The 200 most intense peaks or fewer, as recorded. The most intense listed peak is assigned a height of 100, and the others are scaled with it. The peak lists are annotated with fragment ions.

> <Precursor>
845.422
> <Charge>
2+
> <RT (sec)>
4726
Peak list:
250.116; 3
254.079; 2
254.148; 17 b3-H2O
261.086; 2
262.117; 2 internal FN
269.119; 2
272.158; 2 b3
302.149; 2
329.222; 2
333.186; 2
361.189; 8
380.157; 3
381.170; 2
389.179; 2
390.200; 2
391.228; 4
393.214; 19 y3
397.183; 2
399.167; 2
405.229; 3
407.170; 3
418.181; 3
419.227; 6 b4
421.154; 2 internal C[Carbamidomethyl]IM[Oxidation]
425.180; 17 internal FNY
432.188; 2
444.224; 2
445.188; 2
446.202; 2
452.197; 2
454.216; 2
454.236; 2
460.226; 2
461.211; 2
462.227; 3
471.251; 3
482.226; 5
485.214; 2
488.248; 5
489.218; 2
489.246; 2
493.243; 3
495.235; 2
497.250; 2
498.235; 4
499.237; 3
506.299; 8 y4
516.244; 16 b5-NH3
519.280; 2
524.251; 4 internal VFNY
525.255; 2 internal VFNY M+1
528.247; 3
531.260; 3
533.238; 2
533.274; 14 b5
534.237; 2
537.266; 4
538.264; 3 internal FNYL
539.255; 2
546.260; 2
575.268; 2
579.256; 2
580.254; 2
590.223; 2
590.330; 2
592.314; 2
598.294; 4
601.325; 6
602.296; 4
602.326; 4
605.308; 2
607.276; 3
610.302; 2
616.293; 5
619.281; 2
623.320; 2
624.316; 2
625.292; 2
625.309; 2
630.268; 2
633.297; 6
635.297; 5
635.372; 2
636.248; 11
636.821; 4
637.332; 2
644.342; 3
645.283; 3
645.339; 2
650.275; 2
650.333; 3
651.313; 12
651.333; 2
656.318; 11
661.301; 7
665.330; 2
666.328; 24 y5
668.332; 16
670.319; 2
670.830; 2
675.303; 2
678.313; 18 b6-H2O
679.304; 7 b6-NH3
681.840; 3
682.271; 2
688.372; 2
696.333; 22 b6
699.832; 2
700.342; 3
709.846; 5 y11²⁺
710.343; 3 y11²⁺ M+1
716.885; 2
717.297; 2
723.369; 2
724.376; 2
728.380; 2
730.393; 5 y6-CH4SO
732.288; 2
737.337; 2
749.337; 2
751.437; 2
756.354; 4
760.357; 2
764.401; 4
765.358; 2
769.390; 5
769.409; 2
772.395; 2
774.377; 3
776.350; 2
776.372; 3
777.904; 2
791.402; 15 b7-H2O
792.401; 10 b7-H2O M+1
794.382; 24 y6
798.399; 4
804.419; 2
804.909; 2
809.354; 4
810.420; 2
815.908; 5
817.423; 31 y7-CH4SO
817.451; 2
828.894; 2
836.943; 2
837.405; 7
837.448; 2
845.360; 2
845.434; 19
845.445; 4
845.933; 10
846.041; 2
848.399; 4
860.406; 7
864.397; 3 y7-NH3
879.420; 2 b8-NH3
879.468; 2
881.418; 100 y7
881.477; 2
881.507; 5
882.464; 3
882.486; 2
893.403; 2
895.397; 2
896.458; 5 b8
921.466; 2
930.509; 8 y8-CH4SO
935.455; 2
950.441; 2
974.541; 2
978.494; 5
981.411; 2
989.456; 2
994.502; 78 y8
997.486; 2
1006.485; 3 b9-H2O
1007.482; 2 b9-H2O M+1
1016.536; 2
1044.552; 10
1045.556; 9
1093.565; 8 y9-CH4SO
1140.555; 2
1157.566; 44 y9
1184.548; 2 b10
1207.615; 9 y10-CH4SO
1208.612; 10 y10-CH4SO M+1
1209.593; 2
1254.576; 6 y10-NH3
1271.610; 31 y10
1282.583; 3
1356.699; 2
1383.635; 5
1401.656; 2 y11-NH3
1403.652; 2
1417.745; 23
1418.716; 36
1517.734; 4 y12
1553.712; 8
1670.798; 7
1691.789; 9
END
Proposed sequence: ATVFNYLSQC[Carbamidomethyl]IM[Oxidation]VK
Certainty: very high
Mods: carbamidomethylation on C10 and oxidation on M12
Calculated monoisotopic mass: 1688.8266 Da
Intensity explained: 51%
Backbone bonds with an ion: 10 of 13
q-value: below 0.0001
Residues the ladder does not order: A1-T2, M12-K14

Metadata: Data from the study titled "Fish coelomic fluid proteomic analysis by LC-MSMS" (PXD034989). The digestion used trypsin. The peptides were measured on timsTOF Pro.